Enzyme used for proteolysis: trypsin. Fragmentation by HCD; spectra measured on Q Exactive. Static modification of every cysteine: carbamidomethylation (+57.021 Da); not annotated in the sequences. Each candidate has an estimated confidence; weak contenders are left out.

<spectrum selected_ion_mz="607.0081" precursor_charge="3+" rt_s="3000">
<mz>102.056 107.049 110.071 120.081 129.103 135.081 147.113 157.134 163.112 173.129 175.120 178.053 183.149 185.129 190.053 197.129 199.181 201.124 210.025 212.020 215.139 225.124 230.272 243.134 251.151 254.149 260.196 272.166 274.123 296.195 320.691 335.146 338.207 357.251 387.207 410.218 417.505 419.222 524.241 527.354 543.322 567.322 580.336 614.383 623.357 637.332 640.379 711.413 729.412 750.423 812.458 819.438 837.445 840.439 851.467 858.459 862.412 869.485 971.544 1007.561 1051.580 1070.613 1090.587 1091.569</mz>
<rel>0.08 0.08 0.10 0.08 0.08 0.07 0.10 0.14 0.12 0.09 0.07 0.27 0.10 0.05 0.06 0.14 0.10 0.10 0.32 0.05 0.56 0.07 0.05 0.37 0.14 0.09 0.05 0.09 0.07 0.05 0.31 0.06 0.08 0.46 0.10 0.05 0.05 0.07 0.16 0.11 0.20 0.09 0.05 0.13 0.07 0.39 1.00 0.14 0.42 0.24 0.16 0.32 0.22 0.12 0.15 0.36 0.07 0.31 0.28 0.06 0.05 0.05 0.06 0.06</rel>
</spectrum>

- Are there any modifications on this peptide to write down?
  Negative.

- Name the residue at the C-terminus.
  It is arginine (R).

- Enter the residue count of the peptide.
  The peptide is 18 residues long.

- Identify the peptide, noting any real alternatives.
  HLGSELLSLGTAPPASLR
Reliability: 99%

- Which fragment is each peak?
  175.12 is y1 +R | 543.32 is y5 | 272.17 is y5²⁺ | 640.38 is y6 +P | 320.69 is y6²⁺ | 711.41 is y7 +A | 812.46 is y8 +T | 869.49 is y9 +G | 251.15 is b2 +HL | 524.24 is b5 +GSE | 637.33 is b6 +L | 750.42 is b7 +L | 837.45 is b8 +S | 419.22 is b8²⁺ | 1007.56 is b10 +LG | 623.36 is y6-NH3 | 851.47 is y9-H2O | 1051.58 is y11-H2O | 819.44 is b8-H2O | 410.22 is b8-H2O²⁺ | 1090.59 is b11-H2O | 173.13 is LS-CO internal | 201.12 is LS internal | 215.14 is EL-CO internal | 225.12 is EL-H2O internal | 243.13 is EL internal | 102.06 is E immonium | 110.07 is H immonium

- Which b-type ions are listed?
  b2, b5, b6, b7, b8 and b10.